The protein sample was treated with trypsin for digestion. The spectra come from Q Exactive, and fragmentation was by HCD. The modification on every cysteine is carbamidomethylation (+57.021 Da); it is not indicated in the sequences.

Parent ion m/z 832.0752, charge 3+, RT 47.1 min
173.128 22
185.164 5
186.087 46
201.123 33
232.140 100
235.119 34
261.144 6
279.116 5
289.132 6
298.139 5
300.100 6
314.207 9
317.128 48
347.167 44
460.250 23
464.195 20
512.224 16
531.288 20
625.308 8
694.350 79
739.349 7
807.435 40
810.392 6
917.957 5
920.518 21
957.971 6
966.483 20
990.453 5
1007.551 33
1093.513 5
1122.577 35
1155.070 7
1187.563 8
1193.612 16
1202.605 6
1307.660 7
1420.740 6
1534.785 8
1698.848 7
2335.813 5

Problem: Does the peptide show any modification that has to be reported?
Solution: Yes, the following: deamidation on N13 and deamidation on N20.

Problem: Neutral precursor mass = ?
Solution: Neutral mass = 3 × (m/z − 1.00728) = 2493.204 Da.

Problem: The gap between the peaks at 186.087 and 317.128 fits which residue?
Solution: gap=131.041; residue=methionine (M); residue mass=131.040

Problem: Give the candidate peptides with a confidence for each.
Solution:
* NAMFVPHYNLNAN[Deamidated]SIIYALN[Deamidated]GR (99%)

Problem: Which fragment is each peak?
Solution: 232.14 (y(2)+) | 347.17 (y(3)+) | 460.25 (y(4)+) | 531.29 (y(5)+) | 694.35 (y(6)+) | 807.44 (y(7)+) | 920.52 (y(8)+) | 1007.55 (y(9)+) | 1122.58 (y(10)+) | 1193.61 (y(11)+) | 1307.66 (y(12)+) | 1420.74 (y(13)+) | 1534.79 (y(14)+) | 917.96 (y(16)++) | 966.48 (y(17)++) | 1155.07 (y(20)++) | 186.09 (b(2)+) | 317.13 (b(3)+) | 464.20 (b(4)+) | 1187.56 (b(10)+) | 957.97 (y(17)-NH3++) | 300.10 (b(3)-NH3+) | 289.13 (a(3)+) | 173.13 (internal SI-CO) | 201.12 (internal SI) | 235.12 (internal PH) | 279.12 (internal MF) | 314.21 (internal SII) | 512.22 (internal PHYN) | 625.31 (internal PHYNL) | 739.35 (internal PHYNLN)

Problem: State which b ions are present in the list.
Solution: b2, b3, b4 and b10.

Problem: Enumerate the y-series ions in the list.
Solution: y2, y3, y4, y5, y6, y7, y8, y9, y10, y11, y12, y13, y14, y16, y17 and y20.

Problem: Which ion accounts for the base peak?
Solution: Ion: y(2)+. m/z: 232.140. Corresponds to the last 2 residues (GR), charge 1+.

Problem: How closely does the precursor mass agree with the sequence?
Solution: Theory gives m/z 832.0776; the error is then -2.9 ppm.